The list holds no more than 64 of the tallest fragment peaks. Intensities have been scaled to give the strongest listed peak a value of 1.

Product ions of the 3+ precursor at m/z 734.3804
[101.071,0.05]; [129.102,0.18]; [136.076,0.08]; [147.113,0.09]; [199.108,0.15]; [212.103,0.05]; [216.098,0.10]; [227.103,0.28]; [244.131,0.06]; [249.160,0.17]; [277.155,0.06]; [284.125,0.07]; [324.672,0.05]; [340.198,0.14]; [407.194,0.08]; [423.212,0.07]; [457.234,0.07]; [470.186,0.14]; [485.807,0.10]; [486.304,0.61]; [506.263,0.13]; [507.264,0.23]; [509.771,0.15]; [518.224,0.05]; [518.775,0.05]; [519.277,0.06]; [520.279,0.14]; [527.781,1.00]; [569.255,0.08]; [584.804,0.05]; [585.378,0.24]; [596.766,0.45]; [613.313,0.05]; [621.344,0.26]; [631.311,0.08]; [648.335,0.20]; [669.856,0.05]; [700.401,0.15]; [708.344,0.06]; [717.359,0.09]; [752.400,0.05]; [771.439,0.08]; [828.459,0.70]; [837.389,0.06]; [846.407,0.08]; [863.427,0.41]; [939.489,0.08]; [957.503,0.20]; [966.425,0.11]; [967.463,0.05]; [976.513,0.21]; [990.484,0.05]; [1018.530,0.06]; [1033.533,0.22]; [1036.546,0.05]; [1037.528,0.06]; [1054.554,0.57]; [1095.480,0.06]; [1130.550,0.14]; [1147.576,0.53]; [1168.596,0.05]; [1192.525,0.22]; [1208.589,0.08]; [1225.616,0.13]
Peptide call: KDYLQSQIGNPEGADVPNKK
Estimated confidence: secure, 99%
Alternative assignments: none found
Modifications: none
Chemical formula: C95H153N27O33
Error: +3.2 ppm
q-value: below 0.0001
Assigned peaks:
| m/z | ion |
|---|---|
| 527.78 | y(10) 2+ |
| 828.46 | y(8) |
| 486.30 | y(4) |
| 1054.55 | y(10) |
| 1147.58 | b(10) |
| 863.43 | b(7) |
| 227.10 | b(2)-NH3 |
| 585.38 | y(5) |
| 1033.53 | b(9) |
| 976.51 | b(8) |
| 957.50 | y(9) |
| 648.34 | b(5) |
| 129.10 | y(1)-H2O |
| 249.16 | int. YL-CO |
| 700.40 | y(6) |
| 470.19 | int. PEGAD |
| 340.20 | int. PNK |
| 1130.55 | b(10)-NH3 |
| 520.28 | b(4) |
| 1225.62 | y(12) |
| 216.10 | int. QS |
| 717.36 | b(6)-H2O |
| 147.11 | y(1) |
| 136.08 | imm Y |
| 407.19 | b(3) |
| 569.26 | int. PEGADV |
| 1208.59 | y(12)-NH3 |
| 846.41 | b(7)-NH3 |
| 939.49 | y(9)-H2O |
| 771.44 | y(7) |
| 631.31 | b(5)-NH3 |
| 423.21 | b(7)-H2O 2+ |
| 284.13 | int. PEG |
| 519.28 | y(10)-H2O 2+ M+1 |
| 277.16 | int. YL |
| 1037.53 | y(10)-NH3 |
| 244.13 | b(2) |
| 101.07 | imm Q |
| 324.67 | b(5) 2+ |
| 212.10 | int. NP |
| 669.86 | y(13) 2+ |
| 584.80 | y(11) 2+ |
| 613.31 | y(12) 2+ |
| 518.78 | y(10)-H2O 2+ |
| 1036.55 | y(10)-H2O |
| 1168.60 | y(11) |

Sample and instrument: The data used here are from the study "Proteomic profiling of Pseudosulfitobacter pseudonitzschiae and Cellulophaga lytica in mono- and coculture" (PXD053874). Organisms in this study: Cellulophaga lytica and Pseudosulfitobacter pseudonitzschiae. Sample conditions: material: cells from agar colonies; medium: RMAR agar (1.2% agar). Proteins were proteolysed with trypsin. Note that the data were acquired on Orbitrap Exploris 480 with HCD fragmentation.